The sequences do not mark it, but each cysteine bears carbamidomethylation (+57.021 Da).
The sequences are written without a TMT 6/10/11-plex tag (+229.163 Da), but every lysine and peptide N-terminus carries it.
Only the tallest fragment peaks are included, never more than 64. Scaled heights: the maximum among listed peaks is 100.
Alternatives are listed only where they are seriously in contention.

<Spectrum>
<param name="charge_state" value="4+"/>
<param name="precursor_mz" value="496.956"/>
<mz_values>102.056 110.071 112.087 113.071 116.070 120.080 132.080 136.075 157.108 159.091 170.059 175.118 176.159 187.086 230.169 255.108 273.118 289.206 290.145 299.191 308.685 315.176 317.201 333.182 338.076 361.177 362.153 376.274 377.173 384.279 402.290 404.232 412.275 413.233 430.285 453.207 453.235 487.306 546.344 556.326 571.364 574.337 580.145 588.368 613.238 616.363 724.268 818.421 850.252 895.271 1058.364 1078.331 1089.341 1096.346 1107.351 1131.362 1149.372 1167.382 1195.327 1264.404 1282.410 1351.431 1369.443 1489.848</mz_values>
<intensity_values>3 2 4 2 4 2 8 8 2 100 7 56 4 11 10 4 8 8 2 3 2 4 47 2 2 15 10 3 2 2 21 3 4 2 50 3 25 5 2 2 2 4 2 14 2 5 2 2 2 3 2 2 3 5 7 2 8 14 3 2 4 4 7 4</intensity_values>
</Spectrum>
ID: SLWSDAGMQECYDR plus a calcium ion in place of two protons (+37.947 Da), site not determined [0.90]
From protein: Guanine nucleotide-binding protein subunit alpha (NEMVEDRAFT_v1g242737, A7S470); Position in protein: 128-141; Organism: Nematostella vectensis; Precursor neutral mass: 1983.795 Da
Peak identities: immonium R-NH3 (112.09), immonium Y (136.08), y1-H2O+ (157.11), immonium W (159.09), y1+ (175.12), tag ion (230.17), y2-NH3+ (273.12), a1+ (289.21), y2+ (290.15), b1+ (317.20), a2+ (402.29), b2-H2O+ (412.28), b2+ (430.29), y3+ (453.21), a3+ (588.37), y4+ (613.24), b3+ (616.36), b5+ (818.42), y8-H2O+ (1078.33), y8+ (1096.35), y9-H2O+ (1149.37), y9+ (1167.38), y10-H2O+ (1264.40), y10+ (1282.41), y11-H2O+ (1351.43), y11+ (1369.44)

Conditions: The sample originates from Nematostella vectensis. Sample conditions: material: decellularized mesoglea (extracellular matrix). Digestion protease: trypsin. The measurements were made on Q Exactive.